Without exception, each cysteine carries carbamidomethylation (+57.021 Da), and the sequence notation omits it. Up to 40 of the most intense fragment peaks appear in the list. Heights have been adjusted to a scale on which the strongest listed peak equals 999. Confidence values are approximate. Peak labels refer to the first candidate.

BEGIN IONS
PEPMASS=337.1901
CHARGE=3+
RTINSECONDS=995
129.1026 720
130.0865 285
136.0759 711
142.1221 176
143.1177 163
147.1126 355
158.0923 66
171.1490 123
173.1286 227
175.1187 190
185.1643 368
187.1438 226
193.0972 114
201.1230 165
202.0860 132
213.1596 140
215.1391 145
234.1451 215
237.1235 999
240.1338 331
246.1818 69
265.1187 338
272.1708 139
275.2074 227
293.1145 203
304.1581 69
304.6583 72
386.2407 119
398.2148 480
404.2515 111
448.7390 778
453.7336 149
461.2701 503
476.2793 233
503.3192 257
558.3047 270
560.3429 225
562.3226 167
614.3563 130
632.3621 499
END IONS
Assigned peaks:
  147.1126 y1 +K
  275.2074 y2 +K
  404.2515 y3 +E
  503.3192 y4 +V
  632.3621 y5 +E
  398.2148 y6 2+ +Y
  448.7390 y7 2+ +T
  215.1391 b2 +LT
  129.1026 y1-H2O
  130.0865 y1-NH3
  386.2407 y3-H2O
  614.3563 y5-H2O
  187.1438 a2
  136.0759 immonium Y
Top candidate: LTYEVEKK
Confidence in the match: 0.99
Other candidates: -
Mods: none
Intensity explained: 46%
Bonds covered: 7 of 7
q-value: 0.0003
From protein: Small ribosomal subunit protein eS7 (rps7, Q54I41)
Protein positions: 77-84
Measured neutral mass: 1008.548 Da
Residues whose order the peaks leave open: none

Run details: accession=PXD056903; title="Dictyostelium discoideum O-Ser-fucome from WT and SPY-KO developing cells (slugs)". Derived from Dictyostelium discoideum. Recorded for this sample: strain: AX3; genotype: wild type; treatment: immunoprecipitation with anti-O-Ser-fucose antibody; extract: anti-FOS immunoprecipitate. Cleavage enzyme: trypsin. The instrument was Q Exactive Plus, and the fragmentation method was HCD.